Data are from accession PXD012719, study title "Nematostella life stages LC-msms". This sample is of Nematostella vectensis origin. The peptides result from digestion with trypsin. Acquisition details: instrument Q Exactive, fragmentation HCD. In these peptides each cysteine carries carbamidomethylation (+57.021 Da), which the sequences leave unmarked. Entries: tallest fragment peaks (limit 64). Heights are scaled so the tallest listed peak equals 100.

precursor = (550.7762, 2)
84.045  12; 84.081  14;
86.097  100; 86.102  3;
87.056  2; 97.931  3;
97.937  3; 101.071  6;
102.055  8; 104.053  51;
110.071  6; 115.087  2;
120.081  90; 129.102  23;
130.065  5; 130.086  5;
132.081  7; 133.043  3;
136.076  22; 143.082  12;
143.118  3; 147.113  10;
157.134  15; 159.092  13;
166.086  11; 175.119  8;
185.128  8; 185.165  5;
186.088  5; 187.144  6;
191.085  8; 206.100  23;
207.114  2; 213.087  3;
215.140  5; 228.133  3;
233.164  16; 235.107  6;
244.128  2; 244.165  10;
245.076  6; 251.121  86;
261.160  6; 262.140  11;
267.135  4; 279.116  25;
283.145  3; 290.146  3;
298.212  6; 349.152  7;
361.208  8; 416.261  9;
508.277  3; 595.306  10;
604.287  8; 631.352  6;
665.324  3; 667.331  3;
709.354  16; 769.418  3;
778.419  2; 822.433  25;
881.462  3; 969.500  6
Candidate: MFLNSFVDK
P(correct): 0.99
Close rivals: nothing close
Modifications: none; Elemental formula: C51H77N11O14S; Calculated mass: 1099.5372 Da; Bonds covered: 8 of 8
Peak annotations:
m/z 84.081: immonium K-NH3
m/z 86.097: immonium L/I
m/z 87.056: immonium N
m/z 104.053: immonium M
m/z 120.081: immonium F
m/z 129.102: y1-H2O
m/z 130.086: y1-NH3
m/z 147.113: y1
m/z 207.114: int(SF-CO)
m/z 228.133: int(LN)
m/z 233.164: int(FL-CO)
m/z 235.107: int(SF)
m/z 244.128: y2-H2O
m/z 251.121: a2
m/z 261.160: int(FL)
m/z 262.140: y2
m/z 279.116: b2
m/z 349.152: int(NSF)
m/z 361.208: y3
m/z 508.277: y4
m/z 595.306: y5
m/z 709.354: y6
m/z 822.433: y7
m/z 969.500: y8